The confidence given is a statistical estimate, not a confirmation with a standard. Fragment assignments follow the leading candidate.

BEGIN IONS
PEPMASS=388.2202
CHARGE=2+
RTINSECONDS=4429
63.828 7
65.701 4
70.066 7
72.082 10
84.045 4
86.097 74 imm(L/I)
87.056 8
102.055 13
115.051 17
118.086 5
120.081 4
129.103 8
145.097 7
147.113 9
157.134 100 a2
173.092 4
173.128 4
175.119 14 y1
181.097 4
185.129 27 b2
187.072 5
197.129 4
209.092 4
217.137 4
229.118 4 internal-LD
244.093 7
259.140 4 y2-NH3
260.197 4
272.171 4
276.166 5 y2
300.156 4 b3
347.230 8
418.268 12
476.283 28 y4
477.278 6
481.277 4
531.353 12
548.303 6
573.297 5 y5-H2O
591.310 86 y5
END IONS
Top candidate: ALDSLTR, very likely, 90%
Mass error: +2.9 ppm
Bond coverage: 4 of 6
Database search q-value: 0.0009
Measured neutral mass: 774.426 Da
Order not shown by the fragments: A1-L2, S4-L5

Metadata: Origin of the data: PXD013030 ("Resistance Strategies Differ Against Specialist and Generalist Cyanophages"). Conditions of this sample: organism: Synechococcus; treatment: cyanophage infection. Proteins were digested with trypsin. Instrument: Q Exactive, HCD.